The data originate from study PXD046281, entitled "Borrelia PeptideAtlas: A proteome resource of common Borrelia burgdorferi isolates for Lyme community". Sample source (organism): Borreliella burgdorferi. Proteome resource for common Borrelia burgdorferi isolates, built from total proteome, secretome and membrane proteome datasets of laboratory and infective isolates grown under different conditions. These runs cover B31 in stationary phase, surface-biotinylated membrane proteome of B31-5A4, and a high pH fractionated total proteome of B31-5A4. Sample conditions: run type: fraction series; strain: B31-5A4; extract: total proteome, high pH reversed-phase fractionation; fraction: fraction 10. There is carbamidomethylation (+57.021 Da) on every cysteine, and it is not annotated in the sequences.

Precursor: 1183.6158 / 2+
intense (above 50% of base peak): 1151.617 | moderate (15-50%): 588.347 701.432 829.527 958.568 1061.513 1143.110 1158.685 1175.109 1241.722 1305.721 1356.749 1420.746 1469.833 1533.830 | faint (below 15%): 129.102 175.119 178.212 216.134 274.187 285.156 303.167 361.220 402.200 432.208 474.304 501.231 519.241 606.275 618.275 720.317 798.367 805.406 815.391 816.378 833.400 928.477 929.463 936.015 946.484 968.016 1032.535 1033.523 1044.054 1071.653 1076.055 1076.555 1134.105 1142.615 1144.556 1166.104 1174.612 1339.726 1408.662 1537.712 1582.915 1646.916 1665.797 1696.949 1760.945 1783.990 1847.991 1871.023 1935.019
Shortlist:
* SKSESSNLLDM[Oxidation]SIEKLNLSVR (99%)
Formula: C98H172N28O37S
Calculated monoisotopic mass: 2365.2159 Da
Intensity explained: 91%
Backbone bonds with an ion: 19 of 20
Precursor neutral mass: 2365.217 Da
Ions assigned: [(175.12, "y_1"), (216.13, "b_2"), (274.19, "y_2"), (285.16, "b_3-18"), (303.17, "b_3"), (361.22, "y_3"), (402.20, "int(SSNL)"), (432.21, "b_4"), (474.30, "y_4"), (501.23, "b_5-18"), (519.24, "b_5"), (588.35, "y_5"), (606.28, "b_6"), (701.43, "y_6"), (720.32, "b_7"), (805.41, "a_8"), (815.39, "b_8-18"), (816.38, "b_8-17"), (829.53, "y_7"), (833.40, "b_8"), (928.48, "b_9-18"), (929.46, "b_9-17"), (936.02, "y_17-64^2"), (946.48, "b_9"), (958.57, "y_8"), (968.02, "y_17^2"), (1032.54, "y_18^2"), (1033.52, "a_10"), (1044.05, "y_19-64^2"), (1061.51, "b_10"), (1071.65, "y_9"), (1076.06, "y_19^2"), (1076.56, "y_19^2+i"), (1144.56, "b_11-64"), (1151.62, "prec-64^2"), (1158.69, "y_10"), (1174.61, "prec-18^2"), (1175.11, "prec-17^2"), (1241.72, "y_11-64"), (1305.72, "y_11"), (1356.75, "y_12-64"), (1408.66, "b_13"), (1420.75, "y_12"), (1469.83, "y_13-64"), (1533.83, "y_13"), (1537.71, "b_14"), (1582.92, "y_14-64"), (1646.92, "y_14"), (1665.80, "b_15"), (1696.95, "y_15-64"), (1760.95, "y_15"), (1783.99, "y_16-64"), (1847.99, "y_16"), (1871.02, "y_17-64"), (1935.02, "y_17")]